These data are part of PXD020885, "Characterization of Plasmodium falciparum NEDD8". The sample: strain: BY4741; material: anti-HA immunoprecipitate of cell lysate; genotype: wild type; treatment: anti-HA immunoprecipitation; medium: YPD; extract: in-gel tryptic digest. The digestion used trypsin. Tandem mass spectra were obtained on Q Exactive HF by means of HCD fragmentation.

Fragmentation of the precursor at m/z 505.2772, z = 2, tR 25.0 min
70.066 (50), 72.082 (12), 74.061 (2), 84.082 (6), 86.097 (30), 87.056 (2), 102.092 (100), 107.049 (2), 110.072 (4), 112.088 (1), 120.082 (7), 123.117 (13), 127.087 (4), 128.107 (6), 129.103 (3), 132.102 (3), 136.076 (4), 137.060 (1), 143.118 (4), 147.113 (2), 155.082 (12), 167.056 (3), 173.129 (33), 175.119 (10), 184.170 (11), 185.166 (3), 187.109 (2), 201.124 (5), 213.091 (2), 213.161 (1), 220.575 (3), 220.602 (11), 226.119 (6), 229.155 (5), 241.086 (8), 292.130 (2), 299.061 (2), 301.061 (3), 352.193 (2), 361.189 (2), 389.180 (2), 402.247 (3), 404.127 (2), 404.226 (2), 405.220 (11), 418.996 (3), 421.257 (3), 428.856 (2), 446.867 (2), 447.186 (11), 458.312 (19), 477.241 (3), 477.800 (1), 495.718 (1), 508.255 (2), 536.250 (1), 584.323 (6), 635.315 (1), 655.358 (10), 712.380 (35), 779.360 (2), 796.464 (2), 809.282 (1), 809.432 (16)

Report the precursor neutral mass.
Subtract 1.00728 from the m/z and multiply the result by 2: 1008.540 Da.

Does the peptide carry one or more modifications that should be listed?
None.

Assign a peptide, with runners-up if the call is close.
1) SLPGAYFVR	confident, 99%

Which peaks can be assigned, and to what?
70.066 [imm P], 712.380 [y6], 173.129 [a2], 86.097 [imm L/I], 809.432 [y7], 155.082 [int(PG)], 72.082 [imm V], 405.220 [y7^2], 175.119 [y1], 655.358 [y5], 120.082 [imm F], 226.119 [int(PGA)], 584.323 [y4], 201.124 [b2], 136.076 [imm Y], 127.087 [int(PG-CO)], 421.257 [y3], 389.180 [int(PGAY)], 292.130 [int(GAY)], 404.226 [y3-NH3], 112.088 [imm R-NH3], 536.250 [int(PGAYF)]